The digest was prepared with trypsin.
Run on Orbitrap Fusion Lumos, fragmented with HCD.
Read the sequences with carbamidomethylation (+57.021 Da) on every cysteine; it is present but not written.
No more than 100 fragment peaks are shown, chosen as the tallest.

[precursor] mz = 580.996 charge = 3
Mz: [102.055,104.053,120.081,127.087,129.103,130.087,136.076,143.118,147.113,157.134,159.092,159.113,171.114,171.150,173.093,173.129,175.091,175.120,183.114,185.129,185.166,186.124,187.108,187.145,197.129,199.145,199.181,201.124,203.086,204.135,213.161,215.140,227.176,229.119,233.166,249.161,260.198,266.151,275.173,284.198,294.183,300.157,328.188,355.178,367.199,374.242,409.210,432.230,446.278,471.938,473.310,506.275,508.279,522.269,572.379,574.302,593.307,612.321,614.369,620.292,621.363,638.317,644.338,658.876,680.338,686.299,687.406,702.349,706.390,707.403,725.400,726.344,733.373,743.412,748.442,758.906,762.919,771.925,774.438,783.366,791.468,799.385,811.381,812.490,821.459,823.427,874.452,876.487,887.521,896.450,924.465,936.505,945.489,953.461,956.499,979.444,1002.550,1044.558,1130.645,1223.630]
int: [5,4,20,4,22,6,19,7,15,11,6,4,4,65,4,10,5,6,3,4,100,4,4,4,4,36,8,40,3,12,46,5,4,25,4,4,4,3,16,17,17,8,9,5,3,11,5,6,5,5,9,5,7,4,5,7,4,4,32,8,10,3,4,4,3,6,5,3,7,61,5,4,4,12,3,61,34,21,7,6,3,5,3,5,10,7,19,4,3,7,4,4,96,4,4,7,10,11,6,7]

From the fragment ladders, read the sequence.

Given a precursor m/z of 580.996 and a charge of 3+, the neutral mass equals 1739.966 Da.

Reading from the C-terminal end, the y series starts at water plus a proton (19.018):
y1 147.113: +128.095 = K
y2 204.135: +57.022 = G
y3 275.173: +71.038 = A
y4 374.242: +99.069 = V
y5 473.310: +99.068 = V
y6 572.379: +99.069 = V
y7 687.406: +115.027 = D
y8 774.438: +87.032 = S
y9 887.521: +113.083 = L/I
y10 1002.550: +115.029 = D
y11 1130.645: +128.095 = K
Whole peptide (MH+) minus the last y ion: 610.33 = an unresolved gap

b series, read from the N-terminus, starting from a proton (1.007):
b2 199.145: +198.138 = a gap consistent with V + V
b3 328.188: +129.043 = E

Given the precursor mass, the b ion at 328.188 and the y ion at 1130.645 break bonds that are 283.15 apart: a gap, perhaps P + W

That gives [198.138 Da]E[283.15 Da]KDLSDVVVAGK; these steps do not settle the rest. L = Leu or Ile.

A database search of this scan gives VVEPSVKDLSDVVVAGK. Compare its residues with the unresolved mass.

VV accounts for the 198.138 gap (calc. 198.137).
PSV accounts for the 283.15 gap (calc. 283.153).
The whole peptide comes to 1739.967 Da, against 1739.966 measured.

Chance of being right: 99%
Fragment annotation: y1+ = 147.11, y2+ = 204.14, y3+ = 275.17, y4+ = 374.24, y5+ = 473.31, y6+ = 572.38, y7+ = 687.41, y8+ = 774.44, y9+ = 887.52, y10+ = 1002.55, y11+ = 1130.65, y13++ = 658.88, y14++ = 707.40, y14+++ = 471.94, y15++ = 771.93, y16++ = 821.46, b2+ = 199.15, b3+ = 328.19, y1-H2O+ = 129.10, y1-NH3+ = 130.09, y2-H2O+ = 186.12, y2-NH3+ = 187.11, y15-H2O++ = 762.92, b14-NH3++ = 725.40, a2+ = 171.15, Imm-E = 102.06